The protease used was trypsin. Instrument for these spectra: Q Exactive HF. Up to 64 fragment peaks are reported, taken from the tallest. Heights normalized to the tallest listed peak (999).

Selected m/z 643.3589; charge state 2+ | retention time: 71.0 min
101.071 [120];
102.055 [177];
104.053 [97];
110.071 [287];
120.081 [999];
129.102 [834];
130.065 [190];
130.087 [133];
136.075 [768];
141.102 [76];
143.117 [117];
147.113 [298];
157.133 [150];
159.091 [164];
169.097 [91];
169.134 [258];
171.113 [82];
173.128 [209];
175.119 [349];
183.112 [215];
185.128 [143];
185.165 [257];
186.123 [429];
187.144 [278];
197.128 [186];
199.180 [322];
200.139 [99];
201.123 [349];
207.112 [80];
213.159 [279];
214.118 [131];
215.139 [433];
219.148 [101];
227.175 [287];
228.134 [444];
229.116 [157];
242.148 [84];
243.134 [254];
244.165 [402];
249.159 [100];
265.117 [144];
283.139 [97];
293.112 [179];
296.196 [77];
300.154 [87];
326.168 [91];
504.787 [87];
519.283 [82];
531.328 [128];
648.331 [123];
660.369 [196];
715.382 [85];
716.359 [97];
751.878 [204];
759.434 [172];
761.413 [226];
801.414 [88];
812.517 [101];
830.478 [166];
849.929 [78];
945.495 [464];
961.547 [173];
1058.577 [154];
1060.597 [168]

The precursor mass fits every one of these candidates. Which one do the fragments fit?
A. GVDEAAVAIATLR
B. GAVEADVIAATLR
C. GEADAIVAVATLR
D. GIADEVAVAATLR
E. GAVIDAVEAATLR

Choose E, GAVIDAVEAATLR. How many b and y ions does each candidate match? 1 for A, 4 for B, 1 for C, 4 for D and 8 for E.

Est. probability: 99%
Assignments:
mz,ion
945.495,y9
228.134,b3
175.119,y1
660.369,y6
102.055,immonium E
759.434,y7
830.478,y8
1058.577,y10
531.328,y5
101.071,a2
200.139,a3